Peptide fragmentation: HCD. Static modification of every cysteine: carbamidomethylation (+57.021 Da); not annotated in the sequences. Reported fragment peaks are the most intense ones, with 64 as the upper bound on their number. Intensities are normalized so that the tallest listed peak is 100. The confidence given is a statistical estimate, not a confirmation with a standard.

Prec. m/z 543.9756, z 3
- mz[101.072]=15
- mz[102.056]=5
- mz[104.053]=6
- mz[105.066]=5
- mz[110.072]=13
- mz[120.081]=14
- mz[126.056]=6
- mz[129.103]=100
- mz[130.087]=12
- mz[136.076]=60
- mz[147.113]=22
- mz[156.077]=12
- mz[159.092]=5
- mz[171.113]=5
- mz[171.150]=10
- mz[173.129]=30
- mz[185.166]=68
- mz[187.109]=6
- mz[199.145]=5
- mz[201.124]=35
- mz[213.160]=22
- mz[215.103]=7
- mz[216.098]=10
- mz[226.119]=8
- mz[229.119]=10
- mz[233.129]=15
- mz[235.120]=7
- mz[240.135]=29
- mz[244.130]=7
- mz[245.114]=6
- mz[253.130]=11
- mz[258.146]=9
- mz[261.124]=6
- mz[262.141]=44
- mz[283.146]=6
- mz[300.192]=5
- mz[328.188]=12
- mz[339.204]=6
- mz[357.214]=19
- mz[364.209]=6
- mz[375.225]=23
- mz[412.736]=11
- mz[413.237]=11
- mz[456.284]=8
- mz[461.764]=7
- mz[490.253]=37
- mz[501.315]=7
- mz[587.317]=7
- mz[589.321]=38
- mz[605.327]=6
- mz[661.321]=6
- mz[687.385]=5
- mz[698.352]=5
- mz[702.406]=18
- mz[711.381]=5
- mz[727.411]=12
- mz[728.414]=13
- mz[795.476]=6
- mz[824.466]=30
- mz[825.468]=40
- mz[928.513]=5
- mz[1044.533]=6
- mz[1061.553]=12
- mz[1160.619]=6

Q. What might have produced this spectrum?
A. IVEKVSGSQIVDIDK (prob. 99%)

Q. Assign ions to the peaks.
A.
147.113: y1
262.141: y2
375.225: y3
490.253: y4
589.321: y5
702.406: y6
1061.553: y10
1160.619: y11
213.160: b2
357.214: b7 2+
928.513: b9
129.103: y1-H2O
130.087: y1-NH3
244.130: y2-H2O
245.114: y2-NH3
1044.533: y10-NH3
185.166: a2
328.188: IVD internal
456.284: VEKV internal
101.072: immonium Q
102.056: immonium E

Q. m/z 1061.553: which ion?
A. The annotation at m/z 1061.553 is y10, which stands for the last 10 residues (SGSQIVDIDK), charge 1+.